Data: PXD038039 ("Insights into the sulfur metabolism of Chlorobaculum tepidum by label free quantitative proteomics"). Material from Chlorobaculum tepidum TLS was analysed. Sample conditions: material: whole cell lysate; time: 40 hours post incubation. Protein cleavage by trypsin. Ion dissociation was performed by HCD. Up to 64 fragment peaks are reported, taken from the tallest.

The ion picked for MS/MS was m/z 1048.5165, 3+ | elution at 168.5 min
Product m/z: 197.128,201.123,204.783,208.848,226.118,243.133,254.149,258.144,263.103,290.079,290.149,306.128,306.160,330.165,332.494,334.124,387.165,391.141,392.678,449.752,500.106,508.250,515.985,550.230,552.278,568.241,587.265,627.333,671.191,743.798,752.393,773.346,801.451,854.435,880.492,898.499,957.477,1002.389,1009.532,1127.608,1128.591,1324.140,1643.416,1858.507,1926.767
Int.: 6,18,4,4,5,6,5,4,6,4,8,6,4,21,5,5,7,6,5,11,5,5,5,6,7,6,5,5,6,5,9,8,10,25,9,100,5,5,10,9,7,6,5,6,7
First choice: TVEISPGYSYPVGWM[+15.9949]WFTQPPQTQTVK 60%
Precursor neutral mass: 3142.528 Da
Assignments: PV internal = 197.128, b2 = 201.123, QP internal = 226.118, EI internal = 243.133, PVG internal = 254.149, WM[+15.9949]-CO internal = 306.128, b3 = 330.165, WM[+15.9949] internal = 334.124, GWM[+15.9949] internal = 391.141, y8^2+ = 449.752, PPQTQ internal = 552.278, PGYSY internal = 568.241, PVGWM[+15.9949] internal = 587.265, b6 = 627.333, PVGWM[+15.9949]W internal = 773.346, y7 = 801.451, y8-H2O = 880.492, y8 = 898.499, y9-NH3 = 1009.532, y10 = 1127.608